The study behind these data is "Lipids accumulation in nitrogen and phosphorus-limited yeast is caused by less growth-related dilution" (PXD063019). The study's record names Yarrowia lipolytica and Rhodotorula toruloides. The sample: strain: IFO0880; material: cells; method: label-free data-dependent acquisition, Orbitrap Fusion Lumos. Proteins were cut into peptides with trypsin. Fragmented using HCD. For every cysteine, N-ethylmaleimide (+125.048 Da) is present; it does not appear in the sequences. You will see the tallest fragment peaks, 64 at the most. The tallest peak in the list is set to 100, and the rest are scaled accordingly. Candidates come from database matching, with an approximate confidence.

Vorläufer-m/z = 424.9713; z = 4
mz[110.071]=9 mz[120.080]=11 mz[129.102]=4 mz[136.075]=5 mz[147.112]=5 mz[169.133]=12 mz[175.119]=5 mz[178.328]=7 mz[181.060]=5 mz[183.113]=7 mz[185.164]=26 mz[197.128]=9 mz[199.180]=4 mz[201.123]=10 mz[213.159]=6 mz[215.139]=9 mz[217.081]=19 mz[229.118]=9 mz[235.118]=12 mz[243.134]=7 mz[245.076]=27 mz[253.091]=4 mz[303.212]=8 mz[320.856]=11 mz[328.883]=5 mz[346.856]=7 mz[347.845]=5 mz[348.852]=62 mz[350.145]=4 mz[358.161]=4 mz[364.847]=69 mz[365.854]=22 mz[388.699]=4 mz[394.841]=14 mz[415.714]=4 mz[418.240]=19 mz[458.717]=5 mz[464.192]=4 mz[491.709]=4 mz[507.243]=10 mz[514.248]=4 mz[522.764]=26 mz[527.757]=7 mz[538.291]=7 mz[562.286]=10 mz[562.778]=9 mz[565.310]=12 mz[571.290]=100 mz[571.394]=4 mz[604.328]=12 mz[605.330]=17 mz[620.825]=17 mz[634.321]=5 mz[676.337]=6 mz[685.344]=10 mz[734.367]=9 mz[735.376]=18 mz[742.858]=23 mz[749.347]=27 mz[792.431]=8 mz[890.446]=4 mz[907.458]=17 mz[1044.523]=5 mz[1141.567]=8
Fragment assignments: 147.112 y1 +K | 303.212 y2 +R | 418.240 y3 +D | 565.310 y4 +F | 792.431 y6 +NL | 907.458 y7 +D | 1044.523 y8 +H | 522.764 y8(2+) | 1141.567 y9 +P | 571.290 y9(2+) | 620.825 y10(2+) +V | 685.344 y11(2+) +E | 742.858 y12(2+) +D | 213.159 b2 +VL | 129.102 y1-H2O | 890.446 y7-NH3 | 514.248 y8-NH3(2+) | 562.286 y9-H2O(2+) | 562.778 y9-NH3(2+) | 676.337 y11-H2O(2+) | 538.291 b5-H2O | 185.164 a2 | 169.133 internal VP-CO | 197.128 internal VP | 201.123 internal LD-CO | 217.081 internal DE-CO | 229.118 internal LD | 235.118 internal PH | 245.076 internal DE | 253.091 internal HD | 350.145 internal PHD | 358.161 internal LDE | 110.071 imm H | 120.080 imm F
Suggested sequence: VLDEVPHDNLFDRK
Confidence: 99%
Mods: none
Formula: C75H117N21O24
Monoisotopic mass: 1695.8580 Da
Bond coverage: 11 of 13
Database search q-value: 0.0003
Observed mass: 1695.856 Da